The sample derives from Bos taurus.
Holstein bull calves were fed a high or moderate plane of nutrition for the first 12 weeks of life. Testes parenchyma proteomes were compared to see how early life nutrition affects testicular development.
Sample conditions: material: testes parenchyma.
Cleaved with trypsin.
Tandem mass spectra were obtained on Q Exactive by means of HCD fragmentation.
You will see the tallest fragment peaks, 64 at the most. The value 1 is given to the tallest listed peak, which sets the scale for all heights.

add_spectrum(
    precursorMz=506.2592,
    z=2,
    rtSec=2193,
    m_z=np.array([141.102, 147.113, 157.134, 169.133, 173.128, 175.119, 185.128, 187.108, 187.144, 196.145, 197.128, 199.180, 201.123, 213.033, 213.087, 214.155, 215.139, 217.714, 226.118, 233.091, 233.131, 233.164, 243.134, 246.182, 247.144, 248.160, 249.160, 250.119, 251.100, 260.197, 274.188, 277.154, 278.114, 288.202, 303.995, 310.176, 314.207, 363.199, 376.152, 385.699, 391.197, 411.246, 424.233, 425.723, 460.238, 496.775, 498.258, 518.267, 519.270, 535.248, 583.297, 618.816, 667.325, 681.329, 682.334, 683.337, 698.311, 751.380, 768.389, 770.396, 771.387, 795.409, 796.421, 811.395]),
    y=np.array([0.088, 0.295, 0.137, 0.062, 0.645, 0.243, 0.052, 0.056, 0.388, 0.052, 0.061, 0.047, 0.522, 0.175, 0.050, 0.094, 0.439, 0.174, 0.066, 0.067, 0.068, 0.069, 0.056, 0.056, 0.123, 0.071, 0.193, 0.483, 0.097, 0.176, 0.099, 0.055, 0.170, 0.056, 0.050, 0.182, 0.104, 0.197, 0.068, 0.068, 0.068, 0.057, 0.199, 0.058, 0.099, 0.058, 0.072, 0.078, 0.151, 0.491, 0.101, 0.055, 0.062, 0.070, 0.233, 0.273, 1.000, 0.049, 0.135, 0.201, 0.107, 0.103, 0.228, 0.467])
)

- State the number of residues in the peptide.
  The peptide is 9 residues long.

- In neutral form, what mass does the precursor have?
  Applying (m/z − 1.00728) × 2 yields 1010.504 Da.

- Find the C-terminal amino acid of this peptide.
  R (arginine).

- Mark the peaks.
  y1 = 175.119, y3 = 363.199, y5 = 535.248, y6 = 698.311, y7 = 811.395, b2 = 201.123, b3 = 314.207, a2 = 173.128

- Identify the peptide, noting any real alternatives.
  1. TVIYGDTSR (confident, 99%)

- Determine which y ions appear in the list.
  y1, y3, y5, y6 and y7.